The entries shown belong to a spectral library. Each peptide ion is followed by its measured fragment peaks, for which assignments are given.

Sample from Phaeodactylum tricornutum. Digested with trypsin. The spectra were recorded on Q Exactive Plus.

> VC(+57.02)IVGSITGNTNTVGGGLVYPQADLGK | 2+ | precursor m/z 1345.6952
204.134 6 y2
226.117 5 int. PQ
260.105 23 b2
274.121 4 int. C(+57.02)I
282.180 9
317.217 9 y3
339.202 4
373.189 23 b3
412.181 12 int. PQAD
430.208 5 int. C(+57.02)IVG
432.244 9 y4
472.259 5 b4
499.231 4
503.281 11 y5
525.266 6 int. PQADL
575.241 3
598.302 5 b6-H2O
612.317 4
688.324 5
710.386 6 y7-H2O
711.384 6 b7-H2O
728.391 100 y7
873.451 4 y8-H2O
891.454 42 y8
990.524 9 y9
991.515 4
1160.636 5 y11
1217.632 6 y12
1218.652 4
1274.672 23 y13
1373.733 5 y14
1455.665 6
1474.775 5 y15
1588.814 4 y16
1689.879 4 y17
1860.932 5 y19
1861.942 7 y19 iso1
1962.001 7 y20
1963.928 4
2220.106 4
Certainty: 0.99

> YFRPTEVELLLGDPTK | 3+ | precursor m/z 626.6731
129.102 99 y1-H2O
130.086 17 y1-NH3
136.075 100 Imm-Y
143.117 57 int. LG-CO
147.112 29 y1
159.091 17
171.112 17 int. LG
175.118 47
199.107 18 int. PT
199.180 15
201.122 23
214.154 20
215.138 14
228.133 15
242.149 12
248.159 12 y2
270.107 13 int. GDP
327.201 13 y3-H2O
345.211 83 y3
357.248 12
358.250 13
369.213 13
402.245 19
517.258 43 y5
531.288 21
585.334 13
630.344 45 y6
659.343 42
664.378 16
743.423 23 y7
758.410 18
774.444 14
794.380 35 b6
893.445 20 b7
902.492 21
911.499 18
945.510 15
1022.491 70 b8
1094.538 16
1135.574 26 b9
Certainty: 0.99

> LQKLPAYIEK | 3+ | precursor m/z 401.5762
84.081 17 Imm-K-NH3
86.097 100 Imm-L/I
101.071 4 Imm-Q
120.081 4
129.102 26 y1-H2O
130.086 7 y1-NH3
131.118 4
136.075 23 Imm-Y
143.117 6
147.112 9 y1
157.133 20
159.091 10
175.118 13
185.128 12
193.096 14
215.138 4
239.149 5
240.133 8
242.149 4 b2
249.159 4
258.144 8 y2-H2O
276.154 7 y2
291.191 13
332.159 7 int. PAY
353.217 4 b3-NH3
354.213 5
363.197 6
375.234 7
389.239 5 y3
476.282 5
483.327 4 b4
484.324 6
504.275 9
511.296 4
539.289 5
552.301 5 y4
581.375 9
617.358 18
688.395 11
720.389 10 y6
Certainty: 0.99